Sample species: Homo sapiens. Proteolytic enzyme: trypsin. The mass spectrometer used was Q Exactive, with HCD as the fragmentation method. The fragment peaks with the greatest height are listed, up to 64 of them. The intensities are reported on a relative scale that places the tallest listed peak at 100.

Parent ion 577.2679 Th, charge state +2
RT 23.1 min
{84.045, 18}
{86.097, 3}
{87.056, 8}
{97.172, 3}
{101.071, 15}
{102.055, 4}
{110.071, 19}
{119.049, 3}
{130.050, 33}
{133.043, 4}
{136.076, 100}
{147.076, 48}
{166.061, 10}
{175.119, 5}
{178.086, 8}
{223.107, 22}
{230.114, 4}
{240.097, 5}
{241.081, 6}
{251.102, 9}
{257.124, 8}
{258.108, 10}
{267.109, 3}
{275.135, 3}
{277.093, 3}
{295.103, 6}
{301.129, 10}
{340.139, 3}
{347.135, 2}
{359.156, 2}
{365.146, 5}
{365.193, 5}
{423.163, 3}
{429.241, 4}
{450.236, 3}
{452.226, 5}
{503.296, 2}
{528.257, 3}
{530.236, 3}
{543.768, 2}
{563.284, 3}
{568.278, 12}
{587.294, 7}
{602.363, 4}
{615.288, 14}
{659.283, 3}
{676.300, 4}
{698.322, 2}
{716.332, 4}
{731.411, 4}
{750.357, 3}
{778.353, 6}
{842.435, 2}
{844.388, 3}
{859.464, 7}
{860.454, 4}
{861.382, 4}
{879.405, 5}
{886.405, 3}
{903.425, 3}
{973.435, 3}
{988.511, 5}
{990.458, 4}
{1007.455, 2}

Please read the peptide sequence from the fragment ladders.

Converting the precursor at m/z 577.2679 (2+) to neutral mass gives 1152.521 Da.

y series, reading in from the C-terminus, initial value water plus a proton (19.018):
y1 147.076: +128.058 = Q
y2 275.135: +128.059 = Q
y? 676.300: +401.165 = a gap, left open
y? 903.425: +227.125 = a gap that fits A + R, or L/I + N, or Q + V (order open)
y? 990.458: +87.033 = S
Between the last y ion and the whole peptide (MH+): 163.07 = Y

b-ion ladder, read starting at the N-terminus, from a single proton (1.007):
b2 251.102: +250.095 = a gap that fits S + Y (order open)
b3 365.146: +114.044 = N
b5 615.288: +250.142 = a gap that fits H + L/I (order open)
b6 778.353: +163.065 = Y
b7 879.405: +101.052 = T
b8 1007.455: +128.050 = Q
MH+ - H2O - last b ion: 128.06 = Q

Between the cleavages of b 365.146 and y 676.300, by the precursor mass: 113.09 = L/I
Between the cleavages of b 615.288 and y 676.300, by the precursor mass: 137.05 = H

Sequence matched: YSNIHYTQQ (theoretical mass 1152.520 Da). The steps do not tell L from I, so the letters chosen there are not shown by the ladders.

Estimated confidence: almost certain
Peaks accounted for: 147.076: y1+, 275.135: y2+, 676.300: y5+, 903.425: y7+, 990.458: y8+, 251.102: b2+, 365.146: b3+, 615.288: b5+, 778.353: b6+, 879.405: b7+, 1007.455: b8+, 130.050: y1-NH3+, 257.124: y2-H2O+, 258.108: y2-NH3+, 359.156: y3-NH3+, 659.283: y5-NH3+, 886.405: y7-NH3+, 973.435: y8-NH3+, 347.135: b3-H2O+, 861.382: b7-H2O+, 223.107: a2+, 587.294: a5+, 750.357: a6+, 230.114: int(TQ), 301.129: int(HY), 365.193: int(NIH), 452.226: int(SNIH), 528.257: int(NIHY), 530.236: int(HYTQ), 84.045: immonium Q-NH3, 86.097: immonium L/I, 87.056: immonium N, 101.071: immonium Q, 110.071: immonium H, 136.076: immonium Y